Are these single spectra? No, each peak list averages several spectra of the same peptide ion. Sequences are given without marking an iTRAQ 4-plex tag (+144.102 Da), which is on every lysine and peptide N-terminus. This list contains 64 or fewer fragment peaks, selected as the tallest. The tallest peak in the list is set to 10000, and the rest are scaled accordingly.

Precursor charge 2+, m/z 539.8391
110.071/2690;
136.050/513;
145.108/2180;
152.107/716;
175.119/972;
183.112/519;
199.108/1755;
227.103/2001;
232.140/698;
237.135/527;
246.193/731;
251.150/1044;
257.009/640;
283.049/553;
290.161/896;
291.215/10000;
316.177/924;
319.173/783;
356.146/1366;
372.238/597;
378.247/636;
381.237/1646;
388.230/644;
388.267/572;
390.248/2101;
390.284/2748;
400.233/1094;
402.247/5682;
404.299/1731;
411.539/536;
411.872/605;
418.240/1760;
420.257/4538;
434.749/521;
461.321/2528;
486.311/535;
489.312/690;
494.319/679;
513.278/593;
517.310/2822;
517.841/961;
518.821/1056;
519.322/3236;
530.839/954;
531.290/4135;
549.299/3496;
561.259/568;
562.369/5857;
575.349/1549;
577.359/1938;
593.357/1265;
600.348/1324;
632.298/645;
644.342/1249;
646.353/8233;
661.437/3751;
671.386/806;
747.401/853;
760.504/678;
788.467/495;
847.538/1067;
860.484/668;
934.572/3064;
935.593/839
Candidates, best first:
  SSVVTAVK | confident
PTMs: only the fixed ones | Formula: C42[13C]6H87N11[15N]2O14
Peaks accounted for:
145.11  whole tag
232.14  b1
291.22  y1
319.17  b2
372.24  y6-NH3++
390.25  a3
390.28  y2
400.23  b3-H2O
418.24  b3
461.32  y3
489.31  a4
517.31  b4
530.84  parent-H2O++
562.37  y4
600.35  b5-H2O
661.44  y5
671.39  b6-H2O
760.50  y6
788.47  b7
847.54  y7

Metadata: Species: Plasmodium falciparum. The peptide ions were fragmented by HCD.